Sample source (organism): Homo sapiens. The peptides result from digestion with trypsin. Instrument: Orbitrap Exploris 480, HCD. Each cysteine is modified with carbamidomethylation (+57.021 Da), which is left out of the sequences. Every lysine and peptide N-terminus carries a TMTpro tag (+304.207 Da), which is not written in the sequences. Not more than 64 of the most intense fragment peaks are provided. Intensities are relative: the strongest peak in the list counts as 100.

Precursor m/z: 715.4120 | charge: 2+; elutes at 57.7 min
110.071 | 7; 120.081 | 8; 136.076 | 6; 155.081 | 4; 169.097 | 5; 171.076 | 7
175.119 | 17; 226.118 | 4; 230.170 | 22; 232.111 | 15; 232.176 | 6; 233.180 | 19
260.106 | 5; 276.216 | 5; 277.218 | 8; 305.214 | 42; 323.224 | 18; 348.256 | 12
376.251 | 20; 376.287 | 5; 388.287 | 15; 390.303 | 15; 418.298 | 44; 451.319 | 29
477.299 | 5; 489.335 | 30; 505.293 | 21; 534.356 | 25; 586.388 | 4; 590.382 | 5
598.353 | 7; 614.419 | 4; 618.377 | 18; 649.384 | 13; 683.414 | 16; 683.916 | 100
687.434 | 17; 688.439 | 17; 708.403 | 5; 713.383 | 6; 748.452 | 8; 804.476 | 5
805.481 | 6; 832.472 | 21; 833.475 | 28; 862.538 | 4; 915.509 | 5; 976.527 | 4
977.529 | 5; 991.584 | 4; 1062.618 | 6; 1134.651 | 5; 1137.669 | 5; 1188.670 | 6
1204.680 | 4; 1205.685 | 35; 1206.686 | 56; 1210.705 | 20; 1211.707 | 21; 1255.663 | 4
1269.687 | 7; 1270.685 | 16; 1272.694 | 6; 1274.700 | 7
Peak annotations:
mz,ion
451.32,y1 +K
598.35,y2 +M[Oxidation]
713.38,y3 +D
376.25,b1 +A
505.29,b2 +Q[Deamidated]
618.38,b3 +L
832.47,b5 +VD
534.36,y2-64
649.38,y3-64
748.45,y4-64
915.51,b6-64
348.26,a1
477.30,a2
590.38,a3
804.48,a5
683.41,precursor-64^2+
305.21,whole tag
805.48,a5 iso1
Proposed sequence: AQ[Deamidated]LVDM[Oxidation]K
Chance of being right: 99%
Lower-ranked matches: none found
PTMs: deamidation on Q2 and oxidation on M6 | Chemical formula: C50[13C]14H110N10[15N]4O19S | Precursor mass error: -3.4 ppm | Explained intensity: 29% | Bond coverage: 6 of 6 | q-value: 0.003 | Protein match: Fibrinogen alpha chain (FGA, P02671) | Position in protein: 161-167 | Protein's organism: Homo sapiens | Measured neutral mass: 1428.809 Da | Order not shown by the fragments: none